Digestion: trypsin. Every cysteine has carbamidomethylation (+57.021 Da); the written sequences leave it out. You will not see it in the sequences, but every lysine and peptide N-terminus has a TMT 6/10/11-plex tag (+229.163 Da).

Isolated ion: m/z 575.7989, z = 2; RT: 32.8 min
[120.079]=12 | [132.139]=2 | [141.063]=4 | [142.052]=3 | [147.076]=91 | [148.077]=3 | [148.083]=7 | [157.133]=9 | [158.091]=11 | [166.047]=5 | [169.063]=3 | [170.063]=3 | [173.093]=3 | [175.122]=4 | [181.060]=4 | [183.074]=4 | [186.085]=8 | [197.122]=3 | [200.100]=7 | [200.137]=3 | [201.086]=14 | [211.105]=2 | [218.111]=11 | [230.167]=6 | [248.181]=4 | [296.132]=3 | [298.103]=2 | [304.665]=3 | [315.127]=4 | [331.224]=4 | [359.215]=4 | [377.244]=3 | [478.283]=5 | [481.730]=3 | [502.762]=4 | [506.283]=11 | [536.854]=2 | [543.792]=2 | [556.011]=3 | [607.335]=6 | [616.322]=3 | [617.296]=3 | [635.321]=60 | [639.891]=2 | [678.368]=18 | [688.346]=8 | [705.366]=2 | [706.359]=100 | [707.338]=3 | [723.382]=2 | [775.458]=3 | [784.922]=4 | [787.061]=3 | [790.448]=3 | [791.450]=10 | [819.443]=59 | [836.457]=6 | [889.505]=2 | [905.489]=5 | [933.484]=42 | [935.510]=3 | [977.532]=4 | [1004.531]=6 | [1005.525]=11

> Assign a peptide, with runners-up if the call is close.
EFEALNAQ [99%]

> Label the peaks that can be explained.
147.076 -> y_1 +Q, 218.111 -> y_2 +A, 359.215 -> b_1 +E, 506.283 -> b_2 +F, 635.321 -> b_3 +E, 706.359 -> b_4 +A, 819.443 -> b_5 +L, 933.484 -> b_6 +N, 1004.531 -> b_7 +A, 201.086 -> y_2-NH3, 315.127 -> y_3-NH3, 688.346 -> b_4-H2O, 331.224 -> a_1, 478.283 -> a_2, 607.335 -> a_3, 678.368 -> a_4, 791.450 -> a_5, 905.489 -> a_6, 158.091 -> int NA-CO, 186.085 -> int NA, 120.079 -> imm. F, 230.167 -> tag ion, 148.077 -> y_1 isotope

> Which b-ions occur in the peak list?
b1, b2, b3, b4, b5, b6 and b7.

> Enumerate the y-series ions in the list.
y1 and y2.

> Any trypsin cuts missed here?
There are none.

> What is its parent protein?
thioredoxin-dependent peroxiredoxin (HaLaN_21730, A0A699ZZR8, Haematococcus lacustris), residues 19 to 26 (not unique: other genes encoding it, 1).